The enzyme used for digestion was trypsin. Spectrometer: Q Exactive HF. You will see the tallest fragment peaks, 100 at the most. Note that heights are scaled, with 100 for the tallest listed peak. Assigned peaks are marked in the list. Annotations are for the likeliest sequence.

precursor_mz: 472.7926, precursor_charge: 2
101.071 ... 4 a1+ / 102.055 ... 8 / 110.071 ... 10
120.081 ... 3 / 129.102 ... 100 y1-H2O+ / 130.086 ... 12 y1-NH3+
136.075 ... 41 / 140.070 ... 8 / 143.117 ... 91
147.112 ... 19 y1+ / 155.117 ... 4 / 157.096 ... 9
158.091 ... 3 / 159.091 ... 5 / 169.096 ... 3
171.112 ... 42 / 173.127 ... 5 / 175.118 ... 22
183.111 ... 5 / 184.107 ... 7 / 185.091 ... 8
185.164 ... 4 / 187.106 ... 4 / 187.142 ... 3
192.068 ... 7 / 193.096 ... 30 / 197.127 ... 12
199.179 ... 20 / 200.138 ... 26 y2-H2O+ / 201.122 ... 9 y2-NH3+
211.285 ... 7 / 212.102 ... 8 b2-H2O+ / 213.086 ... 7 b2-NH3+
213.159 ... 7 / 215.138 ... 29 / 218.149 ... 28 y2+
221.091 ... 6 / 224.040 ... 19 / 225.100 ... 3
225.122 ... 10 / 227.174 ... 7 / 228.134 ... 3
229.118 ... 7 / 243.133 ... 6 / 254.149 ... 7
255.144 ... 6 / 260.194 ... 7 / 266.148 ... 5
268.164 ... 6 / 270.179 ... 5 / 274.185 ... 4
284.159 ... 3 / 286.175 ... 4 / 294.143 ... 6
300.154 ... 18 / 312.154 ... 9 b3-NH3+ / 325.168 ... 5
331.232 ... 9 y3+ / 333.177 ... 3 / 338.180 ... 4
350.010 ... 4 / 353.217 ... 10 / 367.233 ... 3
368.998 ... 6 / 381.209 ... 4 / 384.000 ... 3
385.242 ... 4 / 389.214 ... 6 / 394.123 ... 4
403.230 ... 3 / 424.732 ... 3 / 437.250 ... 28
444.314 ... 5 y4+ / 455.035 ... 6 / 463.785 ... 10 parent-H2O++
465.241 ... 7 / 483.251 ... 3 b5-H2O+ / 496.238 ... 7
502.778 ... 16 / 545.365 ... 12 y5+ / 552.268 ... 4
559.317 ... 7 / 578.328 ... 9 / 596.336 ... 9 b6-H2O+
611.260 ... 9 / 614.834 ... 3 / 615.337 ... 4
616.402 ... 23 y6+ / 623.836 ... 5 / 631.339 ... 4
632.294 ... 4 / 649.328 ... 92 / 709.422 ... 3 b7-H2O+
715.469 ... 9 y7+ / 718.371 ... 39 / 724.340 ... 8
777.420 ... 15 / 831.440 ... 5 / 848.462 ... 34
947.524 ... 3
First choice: QTVATLIAK (confidence 0.90)
Modifications: none
Elemental formula: C42H77N11O13
Theoretical neutral mass: 943.5702 Da
Explained intensity: 25%
Order taken from the database: Q1-T2